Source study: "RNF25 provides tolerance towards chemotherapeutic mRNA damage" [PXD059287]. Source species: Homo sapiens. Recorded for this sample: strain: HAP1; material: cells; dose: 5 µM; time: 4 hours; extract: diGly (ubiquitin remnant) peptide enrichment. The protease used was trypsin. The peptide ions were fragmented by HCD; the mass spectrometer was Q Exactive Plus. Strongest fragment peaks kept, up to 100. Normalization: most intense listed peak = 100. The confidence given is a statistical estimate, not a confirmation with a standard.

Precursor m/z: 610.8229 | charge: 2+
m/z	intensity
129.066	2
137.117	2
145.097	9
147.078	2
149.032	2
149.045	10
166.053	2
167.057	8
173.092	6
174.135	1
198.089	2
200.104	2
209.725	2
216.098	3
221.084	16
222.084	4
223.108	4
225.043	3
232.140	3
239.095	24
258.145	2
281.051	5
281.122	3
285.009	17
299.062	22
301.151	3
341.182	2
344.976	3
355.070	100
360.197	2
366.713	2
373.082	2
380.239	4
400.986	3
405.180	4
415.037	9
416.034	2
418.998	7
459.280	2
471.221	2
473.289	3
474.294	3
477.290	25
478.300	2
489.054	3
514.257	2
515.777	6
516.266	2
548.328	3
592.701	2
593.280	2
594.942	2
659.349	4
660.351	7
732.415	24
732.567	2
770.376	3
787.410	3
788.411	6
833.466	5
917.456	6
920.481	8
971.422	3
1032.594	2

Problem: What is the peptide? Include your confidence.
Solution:
- TAQSTPSAPPQK[+8.0142] - secure

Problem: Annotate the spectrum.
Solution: y1-18 = 137.117; a2 = 145.097; b2 = 173.092; b3 = 301.151; y7(2+) = 366.713; y3 = 380.239; y4-18 = 459.280; b5-18 = 471.221; y4 = 477.290; y10-18(2+) = 515.777; y10-17(2+) = 516.266; y5 = 548.328; y7 = 732.415; y8 = 833.466

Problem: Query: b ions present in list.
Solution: b2 and b3.